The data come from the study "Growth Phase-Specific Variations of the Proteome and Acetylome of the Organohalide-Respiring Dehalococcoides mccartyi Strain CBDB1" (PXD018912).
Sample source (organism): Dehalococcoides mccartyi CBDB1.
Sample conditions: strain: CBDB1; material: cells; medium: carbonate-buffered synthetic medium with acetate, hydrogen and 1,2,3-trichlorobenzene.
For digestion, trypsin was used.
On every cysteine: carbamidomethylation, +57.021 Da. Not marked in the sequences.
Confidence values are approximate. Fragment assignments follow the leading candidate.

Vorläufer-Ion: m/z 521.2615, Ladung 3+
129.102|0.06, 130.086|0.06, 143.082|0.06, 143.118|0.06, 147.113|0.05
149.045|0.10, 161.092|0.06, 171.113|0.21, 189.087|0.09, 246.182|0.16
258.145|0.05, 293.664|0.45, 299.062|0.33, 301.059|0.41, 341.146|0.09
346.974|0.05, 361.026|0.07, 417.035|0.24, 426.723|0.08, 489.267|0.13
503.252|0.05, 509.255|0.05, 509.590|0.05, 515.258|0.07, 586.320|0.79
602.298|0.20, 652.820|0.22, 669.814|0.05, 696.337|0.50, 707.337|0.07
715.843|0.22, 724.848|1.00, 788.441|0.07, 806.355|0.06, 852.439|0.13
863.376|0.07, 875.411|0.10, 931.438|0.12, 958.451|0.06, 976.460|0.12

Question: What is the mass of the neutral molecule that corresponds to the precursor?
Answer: Result 1560.763 Da; calc: (m/z − 1.00728) × 3.

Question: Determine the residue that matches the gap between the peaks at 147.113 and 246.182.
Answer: Subtraction gives 99.069, which matches the residue mass of valine (V) (99.068).

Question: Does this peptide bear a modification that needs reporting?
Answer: Nope.

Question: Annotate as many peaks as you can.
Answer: 147.113 [y1]; 246.182 [y2]; 489.267 [y5]; 586.320 [y6]; 293.664 [y6++]; 931.438 [y9]; 602.298 [y12++]; 652.820 [y13++]; 696.337 [y14++]; 724.848 [y15++]; 171.113 [b2]; 258.145 [b3]; 875.411 [b9]; 976.460 [b10]; 129.102 [y1-H2O]; 130.086 [y1-NH3]; 715.843 [y15-H2O++]; 958.451 [b10-H2O]; 143.118 [a2]; 515.258 [precursor-H2O+++]; 161.092 [int(ST-CO)]; 189.087 [int(ST)]; 341.146 [int(PGGE)]

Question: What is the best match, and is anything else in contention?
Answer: {"LGSTGSKDETPGGEVK": "99%"}